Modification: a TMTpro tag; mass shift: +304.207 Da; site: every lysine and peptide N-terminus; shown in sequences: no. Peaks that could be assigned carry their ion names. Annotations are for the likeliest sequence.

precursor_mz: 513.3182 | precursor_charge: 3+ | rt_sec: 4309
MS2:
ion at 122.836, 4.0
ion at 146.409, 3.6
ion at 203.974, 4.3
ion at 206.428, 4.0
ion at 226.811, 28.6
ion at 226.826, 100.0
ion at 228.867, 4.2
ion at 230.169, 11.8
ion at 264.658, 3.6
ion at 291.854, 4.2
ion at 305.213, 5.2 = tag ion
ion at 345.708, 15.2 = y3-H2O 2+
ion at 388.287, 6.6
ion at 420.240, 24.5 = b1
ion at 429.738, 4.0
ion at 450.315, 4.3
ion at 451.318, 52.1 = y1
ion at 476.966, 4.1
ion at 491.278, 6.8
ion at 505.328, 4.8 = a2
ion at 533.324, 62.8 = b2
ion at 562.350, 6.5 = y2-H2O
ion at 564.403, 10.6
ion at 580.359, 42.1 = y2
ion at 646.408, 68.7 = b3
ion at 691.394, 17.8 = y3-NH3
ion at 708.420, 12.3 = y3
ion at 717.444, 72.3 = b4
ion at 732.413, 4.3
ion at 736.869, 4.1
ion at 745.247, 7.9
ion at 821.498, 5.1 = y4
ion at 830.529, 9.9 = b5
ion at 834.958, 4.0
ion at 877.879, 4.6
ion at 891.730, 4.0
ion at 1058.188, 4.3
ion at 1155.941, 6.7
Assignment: DLLALQEK (very high, 99%)
Mods: only the fixed ones
Formula: C57[13C]14H122N12[15N]4O20
Theoretical neutral mass: 1536.9372 Da
Precursor error: -2.9 ppm
Bonds covered: 7 of 7
Precursor neutral mass: 1536.933 Da

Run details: For digestion, trypsin was used. Data acquired on Orbitrap Fusion Lumos.